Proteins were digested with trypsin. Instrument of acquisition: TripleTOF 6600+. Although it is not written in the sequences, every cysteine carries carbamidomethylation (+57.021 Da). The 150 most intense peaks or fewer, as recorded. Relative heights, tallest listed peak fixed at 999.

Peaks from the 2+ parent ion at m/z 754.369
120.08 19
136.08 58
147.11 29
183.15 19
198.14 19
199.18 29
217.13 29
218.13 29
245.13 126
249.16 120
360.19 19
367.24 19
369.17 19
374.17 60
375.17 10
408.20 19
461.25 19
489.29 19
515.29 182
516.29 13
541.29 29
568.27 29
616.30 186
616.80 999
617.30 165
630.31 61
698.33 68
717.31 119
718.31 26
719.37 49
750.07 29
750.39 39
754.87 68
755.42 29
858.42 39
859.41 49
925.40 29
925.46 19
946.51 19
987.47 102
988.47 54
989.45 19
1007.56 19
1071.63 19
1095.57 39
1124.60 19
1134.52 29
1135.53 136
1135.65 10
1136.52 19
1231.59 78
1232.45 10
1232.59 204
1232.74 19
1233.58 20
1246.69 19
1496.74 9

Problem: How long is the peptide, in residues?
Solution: 13 residues in total.

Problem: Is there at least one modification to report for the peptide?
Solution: No, there is none to report.

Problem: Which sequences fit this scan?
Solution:
#1 LYPFEDLDPAAEK (very strong)

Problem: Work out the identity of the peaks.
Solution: y1 +K at 147.11, y5 at 515.29, y6 +D at 630.31, y8 +DL at 858.42, y9 +E at 987.47, y10 +F at 1134.52, y11 +P at 1231.59, y11^2+ at 616.30, b11 at 1232.59, a2 at 249.16, internal PFE at 374.17, internal PFEDLD at 717.31, imm(F) at 120.08, imm(Y) at 136.08, internal PFE isotope at 375.17, y5 isotope at 516.29, y9 isotope at 988.47

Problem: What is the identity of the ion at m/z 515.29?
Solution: The peak at m/z 515.29 is y5: the last 5 residues (PAAEK), charge 1+.

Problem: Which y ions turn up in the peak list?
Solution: y1, y5, y6, y8, y9, y10 and y11.

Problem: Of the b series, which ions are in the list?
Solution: b11.

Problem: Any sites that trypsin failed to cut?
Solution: The peptide contains none.